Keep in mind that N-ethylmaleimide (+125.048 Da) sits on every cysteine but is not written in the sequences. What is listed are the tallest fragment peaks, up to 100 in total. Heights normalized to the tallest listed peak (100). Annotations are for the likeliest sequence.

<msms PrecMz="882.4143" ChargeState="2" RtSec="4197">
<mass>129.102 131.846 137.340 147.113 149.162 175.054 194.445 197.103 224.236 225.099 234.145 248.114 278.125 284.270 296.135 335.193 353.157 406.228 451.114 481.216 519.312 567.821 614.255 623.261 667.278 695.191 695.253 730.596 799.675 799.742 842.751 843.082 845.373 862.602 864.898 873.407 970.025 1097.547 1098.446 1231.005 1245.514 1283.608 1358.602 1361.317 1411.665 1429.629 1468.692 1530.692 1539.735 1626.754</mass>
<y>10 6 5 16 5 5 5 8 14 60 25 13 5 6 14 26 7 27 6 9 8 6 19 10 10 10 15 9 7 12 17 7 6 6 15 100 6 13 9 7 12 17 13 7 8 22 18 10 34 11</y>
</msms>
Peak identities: 147.11 [y(1) +K], 234.15 [y(2) +S], 335.19 [y(3) +T], 406.23 [y(4) +A], 519.31 [y(5) +I], 1097.55 [y(10)], 1283.61 [y(12) +GE], 1411.67 [y(14) +GA], 1468.69 [y(15) +G], 1539.74 [y(16) +A], 1626.75 [y(17) +S], 225.10 [b(2) +HS], 296.14 [b(3) +A], 353.16 [b(4) +G], 481.22 [b(6) +GA], 667.28 [b(8) +GE], 1098.45 [b(12)], 1245.51 [b(13) +F], 623.26 [b(13)(2+)], 1358.60 [b(14) +I], 1429.63 [b(15) +A], 1530.69 [b(16) +T], 129.10 [y(1)-18], 278.13 [b(3)-18], 614.26 [b(13)-18(2+)], 197.10 [a(2)], 873.41 [precursor-18(2+)]
Best candidate: HSAGGAGENSETFIATSK 99%
Mods: none
Theoretical neutral mass: 1762.8122 Da
Precursor mass error: +1.0 ppm
Intensity explained: 73%
From protein: Choline/ethanolamine transporter FLVCR1 (HisT, Q7K1D7)
Location: 5-22
Neutral mass: 1762.814 Da
Order not fixed by the main ion series: G5-A6, G7-E8, N9-T12

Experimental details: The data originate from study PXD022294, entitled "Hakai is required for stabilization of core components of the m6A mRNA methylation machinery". organism=Drosophila melanogaster. Sample details: strain: S2R+; material: cells; genotype: control knockdown (lacZ dsRNA). The peptides come from proteins digested with trypsin. Acquisition: HCD on Q Exactive Plus.